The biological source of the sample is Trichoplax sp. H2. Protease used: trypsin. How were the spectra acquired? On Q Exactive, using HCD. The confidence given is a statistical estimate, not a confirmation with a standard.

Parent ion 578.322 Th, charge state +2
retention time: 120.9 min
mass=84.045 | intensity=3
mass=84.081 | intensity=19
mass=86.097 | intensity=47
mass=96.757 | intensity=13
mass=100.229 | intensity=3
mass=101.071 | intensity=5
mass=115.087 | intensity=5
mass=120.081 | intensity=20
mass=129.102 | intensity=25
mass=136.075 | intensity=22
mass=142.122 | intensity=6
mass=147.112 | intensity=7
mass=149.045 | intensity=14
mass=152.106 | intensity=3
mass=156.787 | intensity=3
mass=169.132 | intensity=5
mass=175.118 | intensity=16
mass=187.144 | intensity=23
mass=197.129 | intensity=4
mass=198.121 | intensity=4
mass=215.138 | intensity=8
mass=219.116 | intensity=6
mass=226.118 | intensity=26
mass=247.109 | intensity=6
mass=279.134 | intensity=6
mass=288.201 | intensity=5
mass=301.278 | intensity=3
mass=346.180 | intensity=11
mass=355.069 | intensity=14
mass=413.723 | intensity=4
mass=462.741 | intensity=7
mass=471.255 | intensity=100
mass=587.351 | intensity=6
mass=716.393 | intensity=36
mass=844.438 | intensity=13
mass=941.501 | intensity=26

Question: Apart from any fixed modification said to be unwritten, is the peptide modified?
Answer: No, nothing to report.

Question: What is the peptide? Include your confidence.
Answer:
1. LTPQEEAVLR, 0.99

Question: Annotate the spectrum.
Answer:
ion	m/z
imm E-H2O	84.045
imm L/I	86.097
imm Q	101.071
y1	175.118
a2	187.144
b2-H2O	197.129
int(PQ-CO)	198.121
b2	215.138
int(PQ)	226.118
y2	288.201
y7-H2O^2+	413.723
y8-NH3^2+	462.741
y8^2+	471.255
y5	587.351
y6	716.393
y8	941.501

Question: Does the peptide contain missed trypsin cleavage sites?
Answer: No.